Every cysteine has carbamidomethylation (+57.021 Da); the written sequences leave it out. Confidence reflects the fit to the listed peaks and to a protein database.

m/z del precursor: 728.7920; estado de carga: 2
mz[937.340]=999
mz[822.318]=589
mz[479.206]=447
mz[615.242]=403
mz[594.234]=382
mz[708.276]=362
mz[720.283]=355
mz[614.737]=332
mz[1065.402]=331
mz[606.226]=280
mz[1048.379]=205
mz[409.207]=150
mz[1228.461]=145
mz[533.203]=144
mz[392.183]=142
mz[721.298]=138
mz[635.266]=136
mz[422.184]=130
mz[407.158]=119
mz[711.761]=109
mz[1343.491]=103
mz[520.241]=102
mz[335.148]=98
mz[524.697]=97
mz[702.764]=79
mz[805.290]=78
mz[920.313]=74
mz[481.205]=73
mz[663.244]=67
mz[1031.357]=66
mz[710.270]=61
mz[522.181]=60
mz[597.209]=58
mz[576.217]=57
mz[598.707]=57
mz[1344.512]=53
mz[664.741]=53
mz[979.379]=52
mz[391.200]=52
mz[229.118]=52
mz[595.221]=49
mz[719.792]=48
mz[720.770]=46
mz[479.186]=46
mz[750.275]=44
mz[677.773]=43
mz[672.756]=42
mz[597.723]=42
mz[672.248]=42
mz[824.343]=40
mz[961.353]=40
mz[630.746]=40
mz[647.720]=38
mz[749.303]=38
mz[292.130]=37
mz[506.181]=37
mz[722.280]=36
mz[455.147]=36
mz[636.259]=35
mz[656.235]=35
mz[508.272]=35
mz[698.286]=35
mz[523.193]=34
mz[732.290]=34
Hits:
1. IDYQDNNDGSCR 0.99
PTMs: only the fixed ones; Monoisotopic mass: 1455.5685 Da; Mass error: +0.7 ppm; Bonds covered: 10 of 11; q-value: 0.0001; Precursor neutral mass: 1455.569 Da
Annotation:
mz[937.340]=999 <y8>
mz[822.318]=589 <y7>
mz[479.206]=447 <y4>
mz[615.242]=403 <y10++ 13C>
mz[594.234]=382 <y5>
mz[708.276]=362 <y6>
mz[720.283]=355 <prec-NH3++>
mz[614.737]=332 <y10++>
mz[1065.402]=331 <y9>
mz[606.226]=280 <y10-NH3++>
mz[1048.379]=205 <y9-NH3>
mz[409.207]=150 <?>
mz[1228.461]=145 <y10>
mz[533.203]=144 <y9++>
mz[392.183]=142 <b3>
mz[721.298]=138 <?>
mz[635.266]=136 <b5>
mz[422.184]=130 <y3>
mz[407.158]=119 <internal DYQ>
mz[711.761]=109 <?>
mz[1343.491]=103 <y11>
mz[520.241]=102 <b4>
mz[335.148]=98 <y2>
mz[524.697]=97 <y9-NH3++>
mz[702.764]=79 <?>
mz[805.290]=78 <y7-NH3>
mz[920.313]=74 <y8-NH3>
mz[481.205]=73 <?>
mz[663.244]=67 <y11-H2O++>
mz[1031.357]=66 <?>
mz[710.270]=61 <?>
mz[522.181]=60 <internal DYQD>
mz[597.209]=58 <?>
mz[576.217]=57 <y5-H2O>
mz[598.707]=57 <?>
mz[1344.512]=53 <?>
mz[664.741]=53 <?>
mz[979.379]=52 <?>
mz[391.200]=52 <?>
mz[229.118]=52 <b2>
mz[595.221]=49 <?>
mz[719.792]=48 <prec-H2O++>
mz[720.770]=46 <?>
mz[479.186]=46 <?>
mz[750.275]=44 <?>
mz[677.773]=43 <?>
mz[672.756]=42 <?>
mz[597.723]=42 <?>
mz[672.248]=42 <y11++>
mz[824.343]=40 <?>
mz[961.353]=40 <b8-NH3>
mz[630.746]=40 <?>
mz[647.720]=38 <?>
mz[749.303]=38 <b6>
mz[292.130]=37 <internal YQ>
mz[506.181]=37 <?>
mz[722.280]=36 <?>
mz[455.147]=36 <?>
mz[636.259]=35 <?>
mz[656.235]=35 <?>
mz[508.272]=35 <?>
mz[698.286]=35 <?>
mz[523.193]=34 <?>
mz[732.290]=34 <b6-NH3>

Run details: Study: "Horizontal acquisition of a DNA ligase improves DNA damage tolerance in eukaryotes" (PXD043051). Biological source: Adineta vaga. The sample: material: whole animal soluble protein extract. Digestion protease: trypsin. Analysis was carried out on timsTOF Pro.